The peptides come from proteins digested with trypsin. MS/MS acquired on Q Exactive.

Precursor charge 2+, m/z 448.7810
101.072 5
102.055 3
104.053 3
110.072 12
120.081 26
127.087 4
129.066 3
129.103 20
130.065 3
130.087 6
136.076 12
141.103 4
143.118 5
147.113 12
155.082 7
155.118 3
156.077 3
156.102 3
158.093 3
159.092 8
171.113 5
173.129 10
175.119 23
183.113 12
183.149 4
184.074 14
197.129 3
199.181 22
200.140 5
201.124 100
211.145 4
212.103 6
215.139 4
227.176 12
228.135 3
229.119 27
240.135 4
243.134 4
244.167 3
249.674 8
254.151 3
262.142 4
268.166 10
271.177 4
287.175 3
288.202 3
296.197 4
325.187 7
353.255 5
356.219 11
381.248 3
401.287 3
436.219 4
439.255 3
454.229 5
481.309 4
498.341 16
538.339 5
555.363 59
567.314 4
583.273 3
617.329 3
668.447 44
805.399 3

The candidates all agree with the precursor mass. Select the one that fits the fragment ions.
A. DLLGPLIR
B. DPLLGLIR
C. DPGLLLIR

Candidate A, DLLGPLIR. The number of matched b and y ions is 8 for A, 4 for B and 3 for C.

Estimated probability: 0.99
Fragment annotation:
201.124	a2
555.363	y5
668.447	y6
229.119	b2
175.119	y1
199.181	internal LL-CO
498.341	y4
227.176	internal LL
268.166	internal LGP
249.674	y4 2+
155.082	internal GP
143.118	internal LG-CO
538.339	y5-NH3
171.113	internal LG
271.177	y2-NH3
211.145	internal PL
183.149	internal PL-CO
481.309	y4-NH3
127.087	internal GP-CO
158.093	y1-NH3
401.287	y3
288.202	y2
381.248	internal LLGP